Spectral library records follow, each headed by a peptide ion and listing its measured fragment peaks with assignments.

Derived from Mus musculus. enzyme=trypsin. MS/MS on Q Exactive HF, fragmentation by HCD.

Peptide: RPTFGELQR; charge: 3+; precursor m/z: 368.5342
    120.0804 | 999 immonium F
    129.1017 | 206
    130.0494 | 38
    130.0859 | 156
    136.0752 | 260
    141.0649 | 43
    141.1014 | 41
    147.1120 | 162
    155.1169 | 39
    157.0595 | 39
    157.1076 | 52 y1-H2O
    158.0911 | 68 y1-NH3
    159.0759 | 35 GE-CO internal
    159.0902 | 29
    170.0441 | 22
    173.1276 | 201
    175.1187 | 359 y1
    176.1059 | 42
    183.1115 | 42
    187.0698 | 58 GE internal
    195.1115 | 93
    196.1423 | 37
    197.1276 | 71
    201.1221 | 64
    202.0811 | 42
    221.1271 | 96
    223.1547 | 97
    226.1179 | 22
    242.1485 | 35 LQ internal
    248.1588 | 105
    251.1495 | 90
    254.1603 | 237 b2
    260.1946 | 48
    266.1594 | 33
    268.1381 | 30
    274.1852 | 56
    278.1124 | 22
    280.1274 | 47
    284.1713 | 34
    286.1492 | 134 y2-NH3
    288.2011 | 36
    303.1760 | 232 y2
    311.1812 | 75
    322.1839 | 22
    327.2108 | 45 a3
    337.1952 | 118 b3-H2O
    355.2077 | 251 b3
    364.1792 | 66
    416.2590 | 303 y3
    474.2811 | 112 a4
    494.2679 | 20
    502.2738 | 56 b4
    512.2605 | 43
    527.2874 | 46 y4-H2O
    531.3001 | 49 a5
    533.3152 | 35
    534.3250 | 52
    545.3021 | 89 y4
    559.2956 | 120 b5
    584.3168 | 63 y5-H2O
    589.3516 | 46
    602.3221 | 225 y5
    660.3412 | 59 a6
    688.3358 | 91 b6
Reliability: near certain, 99%

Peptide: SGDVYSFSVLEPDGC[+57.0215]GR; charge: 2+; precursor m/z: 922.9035
    120.0805 | 912 immonium F
    124.8455 | 100
    129.1018 | 695
    130.0856 | 133
    136.0753 | 708 immonium Y
    139.6148 | 81
    147.1119 | 323
    157.1323 | 132
    162.5746 | 86
    173.1266 | 128
    175.1181 | 580 y1
    185.0903 | 130
    185.1272 | 104
    187.1075 | 167 SV internal
    201.0852 | 128
    201.1222 | 164
    226.1179 | 117
    227.1024 | 114 EP internal
    245.0741 | 112
    245.1282 | 98
    260.0854 | 798 b3
    291.9860 | 110
    304.9748 | 227
    314.9787 | 105
    331.1593 | 184 a4
    349.2050 | 90
    359.1570 | 120 b4
    378.1314 | 102
    449.1919 | 625 y4
    531.2151 | 174
    661.2704 | 999 y6
    686.3391 | 175
    790.3079 | 204 y7
    821.3017 | 110
    903.3995 | 566 y8
    1002.4520 | 180 y9
    1089.4938 | 517 y10
    1179.5228 | 154
    1236.5608 | 371 y11
    1323.5870 | 614 y12
    1486.6471 | 163 y13
    1515.1752 | 102
Reliability: near certain, 99%

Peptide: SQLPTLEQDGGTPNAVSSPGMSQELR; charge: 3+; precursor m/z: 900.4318
    120.0807 | 265
    129.1023 | 175
    130.0856 | 54
    136.0754 | 193
    147.1123 | 133
    155.0807 | 44 PG internal
    159.1123 | 51
    167.0805 | 40
    171.1118 | 47 AV internal
    173.1277 | 111
    175.1180 | 162 y1
    181.0603 | 98
    181.0960 | 131 PT-H2O internal
    183.1485 | 59
    184.1070 | 50 PN-CO internal
    197.1278 | 45
    199.0699 | 50 b2-NH3
    199.1064 | 48 PT internal
    201.1227 | 42
    212.1023 | 340 PN internal
    216.0970 | 904 b2
    217.0977 | 105 b2 iso1
    262.1184 | 195
    283.1390 | 405 PNA internal
    288.2010 | 163 y2
    292.1274 | 125
    294.1784 | 100 LPT-H2O internal
    304.9811 | 60
    312.1531 | 56 b3-NH3
    312.1901 | 46 LPT internal
    329.1807 | 259 b3
    333.1750 | 43
    337.1862 | 41
    354.2113 | 48
    382.2061 | 97 PNAV internal
    441.2281 | 111 PTLE internal
    459.2279 | 275 y8 2+
    477.1992 | 56
    569.2911 | 40 PTLEQ internal
    632.3317 | 125 y5
    638.2971 | 50
    640.3616 | 90 b6
    658.3325 | 51
    684.3146 | 143 PTLEQD internal
    763.3688 | 43 y6
    769.4069 | 50 b7
    820.3889 | 177 y7
    882.4028 | 42
    917.4459 | 855 y8
    950.4721 | 42
    998.5230 | 57
    1004.4753 | 294 y9
    1046.5159 | 54
    1047.5022 | 45
    1091.5111 | 999 y10
    1163.5385 | 52
    1181.5328 | 110
    1190.5870 | 225 y11
    1191.5720 | 111
    1209.5651 | 58 b12-H2O
    1227.5758 | 128 b12
    1261.6116 | 54 y12
    1327.6724 | 45
    1472.7002 | 51 y14
Reliability: near certain, 99%

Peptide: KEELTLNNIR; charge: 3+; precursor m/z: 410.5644
    120.0805 | 999
    129.0657 | 145
    129.1019 | 538
    130.0651 | 121
    130.0860 | 438
    136.0753 | 333
    141.1018 | 113
    147.1123 | 460
    157.0964 | 137
    157.1331 | 182
    158.0921 | 144 y1-NH3
    159.0915 | 161
    167.0807 | 239
    167.1173 | 99
    169.0965 | 122
    169.1329 | 155
    173.1279 | 185
    175.0864 | 77
    175.1183 | 845 y1
    183.1121 | 87
    185.1282 | 181
    186.1230 | 180
    187.1434 | 391
    197.1278 | 382
    197.1632 | 74
    201.1222 | 164
    204.1340 | 88
    215.1380 | 180
    228.1334 | 80
    229.0939 | 93
    234.1229 | 167
    240.1343 | 159 b2-H2O
    244.6245 | 76
    258.1417 | 153 b2
    260.1955 | 113
    262.1411 | 201
    271.1754 | 96 y2-NH3
    274.1858 | 82
    288.2017 | 275 y2
    296.1969 | 72
    341.1793 | 82
    375.2218 | 101
    387.1876 | 100 b3
    402.2452 | 294 y3
    470.2229 | 122
    472.2712 | 85 a4
    488.2338 | 202
    499.2603 | 209 y4-NH3
    500.2712 | 161 b4
    508.2708 | 96
    516.2875 | 694 y4
    517.2787 | 244
    527.2566 | 90
    533.2877 | 84
    559.3179 | 225
    583.3060 | 223 b5-H2O
    601.3140 | 129 b5
    603.3422 | 129
    604.3478 | 162
    607.3464 | 75
    612.3418 | 106 y5-NH3
    629.3646 | 163 y5
    635.3209 | 128
    644.3111 | 81
Reliability: near certain, 99%